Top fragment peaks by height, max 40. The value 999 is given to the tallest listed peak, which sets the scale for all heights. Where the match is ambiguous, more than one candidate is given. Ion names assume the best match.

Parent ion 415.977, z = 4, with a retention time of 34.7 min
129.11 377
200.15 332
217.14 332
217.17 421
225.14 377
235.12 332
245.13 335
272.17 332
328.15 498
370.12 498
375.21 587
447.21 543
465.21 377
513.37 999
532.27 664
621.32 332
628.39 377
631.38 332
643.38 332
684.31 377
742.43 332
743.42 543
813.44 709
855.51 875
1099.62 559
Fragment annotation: y2 +PR = 272.17, y4 +IK = 513.37, y5 +D = 628.39, y6 +N = 742.43, y7 +L = 855.51, y9 +PF = 1099.62, b2 +HP = 235.12, b4 +ET = 465.21, b4-H2O = 447.21, int PF-CO = 217.14, int PF = 245.13, int PET = 328.15, int FLN = 375.21
Possible peptides:
1. HPETPPFLNDIKPR (near certain, 99%)
Modified residues: none; Chemical formula: C76H117N21O21; Calculated monoisotopic mass: 1659.8733 Da; Intensity explained: 55%; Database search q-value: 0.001

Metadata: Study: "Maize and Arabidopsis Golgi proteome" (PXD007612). Organisms in this study: Arabidopsis thaliana and Zea mays. Proteins were cut into peptides with trypsin. Instrument for these spectra: TripleTOF 5600.